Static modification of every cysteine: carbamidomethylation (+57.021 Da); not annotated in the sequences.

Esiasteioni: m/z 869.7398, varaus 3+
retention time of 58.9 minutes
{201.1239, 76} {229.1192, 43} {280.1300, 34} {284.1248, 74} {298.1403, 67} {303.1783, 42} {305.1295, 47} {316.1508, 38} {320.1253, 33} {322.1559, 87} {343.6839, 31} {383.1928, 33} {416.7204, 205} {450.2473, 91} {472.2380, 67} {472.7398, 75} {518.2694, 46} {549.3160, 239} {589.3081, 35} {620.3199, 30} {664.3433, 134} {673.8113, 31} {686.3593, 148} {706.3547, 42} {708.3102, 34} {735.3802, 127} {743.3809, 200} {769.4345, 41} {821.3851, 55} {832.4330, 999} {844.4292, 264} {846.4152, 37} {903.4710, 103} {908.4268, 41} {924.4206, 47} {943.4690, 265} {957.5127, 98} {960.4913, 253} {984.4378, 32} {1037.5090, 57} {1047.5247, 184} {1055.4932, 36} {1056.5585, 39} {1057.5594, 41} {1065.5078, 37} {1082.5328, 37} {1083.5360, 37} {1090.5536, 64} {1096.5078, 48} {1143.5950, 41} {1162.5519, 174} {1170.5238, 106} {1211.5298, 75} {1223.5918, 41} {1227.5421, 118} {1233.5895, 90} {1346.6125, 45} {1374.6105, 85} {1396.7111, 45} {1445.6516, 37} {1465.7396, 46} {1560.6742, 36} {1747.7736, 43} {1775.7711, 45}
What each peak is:
mz,ion
832.43,y8
943.47,y10-NH3
960.49,y10
549.32,y5
416.72,y8++
1047.52,y11
1162.55,y12
664.34,y6
735.38,y7
1227.54,b10
1170.52,b9
903.47,y9
450.25,y4
1233.59,y13
322.16,a2
1374.61,b11
201.12,LS internal
472.74,y10-NH3++ M+1
284.12,PAD internal
472.24,y10-NH3++
1346.61,a11
1775.77,b16
1747.77,a16
303.18,y3
908.43,b7
1445.65,b12
1560.67,b13
1055.49,b8
708.31,b5
383.19,PADV internal
320.13,FDG internal
First choice: WYDSRLSFDGFADSGAPADVFGAR [confident]
Modified residues: none; Monoisotopic mass: 2606.1826 Da; Mass error: +5.7 ppm; Cleavages seen: 16 of 23; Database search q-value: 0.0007; Precursor neutral mass: 2606.198 Da; Order not fixed by the main ion series: W1-R5, L6-S7, G22-R24

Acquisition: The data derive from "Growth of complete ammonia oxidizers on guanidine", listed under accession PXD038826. Species of origin: Candidatus Nitrospira inopinata. Proteins were cut into peptides with trypsin. The mass spectrometer used was Q Exactive HF, with HCD as the fragmentation method.